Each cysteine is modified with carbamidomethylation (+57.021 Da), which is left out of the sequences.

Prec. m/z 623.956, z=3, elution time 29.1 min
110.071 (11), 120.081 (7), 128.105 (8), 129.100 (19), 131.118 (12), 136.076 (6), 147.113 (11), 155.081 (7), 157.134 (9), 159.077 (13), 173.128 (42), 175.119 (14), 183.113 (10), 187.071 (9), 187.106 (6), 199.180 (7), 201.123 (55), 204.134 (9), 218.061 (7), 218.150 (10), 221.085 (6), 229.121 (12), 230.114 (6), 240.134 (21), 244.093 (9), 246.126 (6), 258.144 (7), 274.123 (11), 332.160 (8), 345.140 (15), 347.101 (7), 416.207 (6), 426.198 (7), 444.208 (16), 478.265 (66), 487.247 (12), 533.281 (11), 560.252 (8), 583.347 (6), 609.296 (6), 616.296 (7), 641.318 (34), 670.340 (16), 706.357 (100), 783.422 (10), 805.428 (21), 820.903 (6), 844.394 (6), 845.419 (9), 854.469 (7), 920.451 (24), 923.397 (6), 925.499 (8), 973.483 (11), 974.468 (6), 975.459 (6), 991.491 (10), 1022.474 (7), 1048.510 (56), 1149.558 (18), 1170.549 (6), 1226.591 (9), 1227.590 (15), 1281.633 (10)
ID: LCGEEPGSDAALHFNPR (confident)
Share of listed intensity explained: 16%
Bond coverage: 8 of 16
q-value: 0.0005
Neutral mass: 1868.846 Da
Peptide ends: one end was not made by the enzyme
Interpreted peaks:
175.119  y1
533.281  y4
670.340  y5
783.422  y6
854.469  y7
925.499  y8
1281.633  y12
641.318  y12 2+
274.123  b2
246.126  a2
110.071  immonium H
120.081  immonium F

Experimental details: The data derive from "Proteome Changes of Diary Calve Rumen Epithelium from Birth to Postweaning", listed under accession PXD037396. The sample derives from Bos taurus. Conditions of this sample: strain: Holstein; material: rumen epithelium. Protease for the digest: trypsin. Fragmentation: HCD; instrument: Q Exactive HF.